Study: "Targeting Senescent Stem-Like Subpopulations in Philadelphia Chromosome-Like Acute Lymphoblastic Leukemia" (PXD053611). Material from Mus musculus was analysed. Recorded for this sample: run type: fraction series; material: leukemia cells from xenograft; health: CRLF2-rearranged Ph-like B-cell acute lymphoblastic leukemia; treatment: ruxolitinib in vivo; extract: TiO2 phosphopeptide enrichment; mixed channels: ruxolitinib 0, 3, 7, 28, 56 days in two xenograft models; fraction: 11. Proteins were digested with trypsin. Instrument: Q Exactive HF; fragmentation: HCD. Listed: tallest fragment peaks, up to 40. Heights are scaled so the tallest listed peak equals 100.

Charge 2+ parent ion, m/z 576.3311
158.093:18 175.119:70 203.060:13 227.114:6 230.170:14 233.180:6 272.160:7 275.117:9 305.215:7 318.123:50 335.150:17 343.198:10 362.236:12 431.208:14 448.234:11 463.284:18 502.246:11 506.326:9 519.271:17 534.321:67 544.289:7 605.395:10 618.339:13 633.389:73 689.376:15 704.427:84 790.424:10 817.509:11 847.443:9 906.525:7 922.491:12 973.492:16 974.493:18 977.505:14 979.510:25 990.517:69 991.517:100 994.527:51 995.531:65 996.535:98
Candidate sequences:
  [TMTpro]-GTAVAIC[Carbamidomethyl]R, probability 0.99
Chemical formula: C42[13C]7H87N13[15N]2O14S
Precursor mass error: +2.0 ppm
Matched intensity: 51%
Residues whose order the peaks leave open: none
Ion assignments:
158.093 18 y1-17
175.119 70 y1
203.060 13 unassigned
227.114 6 unassigned
230.170 14 unassigned
233.180 6 unassigned
272.160 7 internal TAV
275.117 9 unassigned
305.215 7 tag ion
318.123 50 y2-17
335.150 17 y2
343.198 10 internal TAVA
362.236 12 b1
431.208 14 y3-17
448.234 11 y3
463.284 18 b2
502.246 11 y4-17
506.326 9 a3
519.271 17 y4
534.321 67 b3
544.289 7 unassigned
605.395 10 a4
618.339 13 y5
633.389 73 b4
689.376 15 y6
704.427 84 b5
790.424 10 y7
817.509 11 b6
847.443 9 unassigned
906.525 7 unassigned
922.491 12 unassigned
973.492 16 unassigned
974.493 18 unassigned
977.505 14 unassigned
979.510 25 unassigned
990.517 69 unassigned
991.517 100 unassigned
994.527 51 unassigned
995.531 65 unassigned
996.535 98 unassigned